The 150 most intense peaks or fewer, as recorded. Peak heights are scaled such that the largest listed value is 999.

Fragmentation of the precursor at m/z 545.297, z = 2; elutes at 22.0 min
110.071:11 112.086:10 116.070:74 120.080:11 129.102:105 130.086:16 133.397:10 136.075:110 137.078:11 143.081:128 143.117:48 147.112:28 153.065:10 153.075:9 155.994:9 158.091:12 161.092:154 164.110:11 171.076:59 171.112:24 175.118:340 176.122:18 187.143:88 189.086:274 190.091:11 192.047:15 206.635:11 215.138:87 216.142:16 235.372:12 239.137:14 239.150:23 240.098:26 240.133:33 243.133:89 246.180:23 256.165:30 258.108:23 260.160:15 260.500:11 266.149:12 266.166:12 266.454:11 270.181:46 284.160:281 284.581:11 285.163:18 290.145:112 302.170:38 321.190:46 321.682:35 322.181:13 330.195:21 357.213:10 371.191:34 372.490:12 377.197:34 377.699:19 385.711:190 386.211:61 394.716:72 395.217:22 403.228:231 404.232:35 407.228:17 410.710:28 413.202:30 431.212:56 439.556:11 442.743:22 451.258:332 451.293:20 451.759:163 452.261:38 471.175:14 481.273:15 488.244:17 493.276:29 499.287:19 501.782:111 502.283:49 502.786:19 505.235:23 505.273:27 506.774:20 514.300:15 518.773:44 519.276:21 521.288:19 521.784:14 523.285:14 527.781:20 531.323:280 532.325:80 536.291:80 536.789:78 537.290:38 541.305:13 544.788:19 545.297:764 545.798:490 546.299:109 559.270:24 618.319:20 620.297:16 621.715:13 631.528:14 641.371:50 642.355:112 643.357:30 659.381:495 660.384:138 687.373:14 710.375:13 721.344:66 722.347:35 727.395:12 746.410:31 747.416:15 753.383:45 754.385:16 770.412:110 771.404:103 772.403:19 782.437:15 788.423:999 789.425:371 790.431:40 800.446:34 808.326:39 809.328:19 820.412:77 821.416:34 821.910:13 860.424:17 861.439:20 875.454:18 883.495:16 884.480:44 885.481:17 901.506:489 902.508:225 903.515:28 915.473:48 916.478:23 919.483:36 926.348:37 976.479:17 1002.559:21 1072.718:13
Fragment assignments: [(175.118, "y1"), (290.145, "y2"), (403.228, "y3"), (531.323, "y4"), (266.166, "y4++"), (659.381, "y5"), (330.195, "y5++"), (788.423, "y6"), (394.716, "y6++"), (901.506, "y7"), (451.258, "y7++"), (1002.559, "y8"), (501.782, "y8++"), (189.086, "b2"), (302.170, "b3"), (431.212, "b4"), (559.270, "b5"), (800.446, "b7"), (915.473, "b8"), (158.091, "y1-NH3"), (514.300, "y4-NH3"), (641.371, "y5-H2O"), (642.355, "y5-NH3"), (321.190, "y5-H2O++"), (321.682, "y5-NH3++"), (770.412, "y6-H2O"), (771.404, "y6-NH3"), (385.711, "y6-H2O++"), (883.495, "y7-H2O"), (884.480, "y7-NH3"), (442.743, "y7-NH3++"), (171.076, "b2-H2O"), (284.160, "b3-H2O"), (413.202, "b4-H2O"), (782.437, "b7-H2O"), (161.092, "a2"), (536.291, "p-H2O++"), (545.297, "p++"), (187.143, "TI-CO internal"), (215.138, "TI internal"), (240.098, "EQ-H2O internal"), (243.133, "IE internal"), (258.108, "EQ internal"), (357.213, "KID internal"), (371.191, "IEQ internal"), (499.287, "IEQK internal"), (112.086, "immonium R-NH3"), (176.122, "y1 M+1"), (190.091, "b2 M+1"), (216.142, "TI internal M+1"), (285.163, "b3-H2O M+1"), (322.181, "y5-NH3++ M+1"), (386.211, "y6-H2O++ M+1"), (395.217, "y6++ M+1"), (404.232, "y3 M+1"), (451.759, "y7++ M+1"), (452.261, "y7++ M+2"), (502.283, "y8++ M+1"), (502.786, "y8++ M+2"), (532.325, "y4 M+1"), (536.789, "p-H2O++ M+1"), (537.290, "p-H2O++ M+2"), (545.798, "p++ M+1"), (546.299, "p++ M+2"), (643.357, "y5-NH3 M+1"), (660.384, "y5 M+1"), (772.403, "y6-NH3 M+1"), (789.425, "y6 M+1"), (790.431, "y6 M+2"), (885.481, "y7-NH3 M+1"), (902.508, "y7 M+1"), (903.515, "y7 M+2"), (916.478, "b8 M+1")]
Rank 1: STIEQKIDR
How sure: 0.99
Formula: C45H80N14O17
Calculated monoisotopic mass: 1088.5826 Da
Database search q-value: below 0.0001
Protein match: TonB-dependent receptor, plug (Fjoh_0252, A5FND7)
Protein's organism: Flavobacterium johnsoniae
Precursor neutral mass: 1088.579 Da
Further peaks fit a co-eluting peptide: GLVVTDKSDR, 2+, precursor 545.30. Ions: b2 171.112, b3 270.181, y4 505.273, y5 620.297, y6 721.344, y7 820.412, y8 919.483

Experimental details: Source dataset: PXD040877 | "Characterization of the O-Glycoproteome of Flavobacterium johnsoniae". In terms of species, the sample is from Flavobacterium johnsoniae UW101. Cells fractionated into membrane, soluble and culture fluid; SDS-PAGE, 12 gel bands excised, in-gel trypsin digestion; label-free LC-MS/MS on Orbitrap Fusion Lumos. Recorded for this sample: strain: UW101; extract: SDS-PAGE gel bands, trypsin digest. Proteins were digested with trypsin. These spectra were measured on Orbitrap Fusion Lumos.